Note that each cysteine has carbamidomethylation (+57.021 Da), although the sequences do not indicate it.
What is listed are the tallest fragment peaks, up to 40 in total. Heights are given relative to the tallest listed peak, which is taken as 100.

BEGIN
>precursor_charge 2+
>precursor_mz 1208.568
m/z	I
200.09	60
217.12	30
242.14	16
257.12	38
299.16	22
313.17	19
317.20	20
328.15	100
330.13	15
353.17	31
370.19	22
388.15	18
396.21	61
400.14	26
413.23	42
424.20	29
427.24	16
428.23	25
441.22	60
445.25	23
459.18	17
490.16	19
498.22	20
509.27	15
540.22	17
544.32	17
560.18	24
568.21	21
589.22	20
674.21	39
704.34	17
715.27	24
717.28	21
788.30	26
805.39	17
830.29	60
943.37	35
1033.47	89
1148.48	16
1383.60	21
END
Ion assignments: {"y3": 317.20, "y4": 445.25, "y5": 544.32, "y6": 704.34, "y7": 805.39, "y9": 1033.47, "y10": 1148.48, "y12(2+)": 717.28, "b3": 200.09, "b4": 328.15, "b5": 441.22, "b13": 1383.60, "y3-H2O": 299.16, "y4-H2O": 427.24, "y4-NH3": 428.23, "b5-NH3": 424.20, "a5": 413.23}
Peptide call: AGAQIIGVNCHFDPMTCVQAVK (prob. 99%)
Modifications: only the fixed ones
Elemental formula: C103H166N30O31S3
Matched intensity: 49%
Measured neutral mass: 2415.121 Da
Order not fixed by the main ion series: A1-A3, I6-C10, H11-F12, P14-M15, A20-K22

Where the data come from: The sample was sourced from Sparus aurata. Proteins were subjected to digestion with trypsin. The peptides were measured on Q-Tof Ultima. Expect fragment mass errors of up to 0.5 m/z.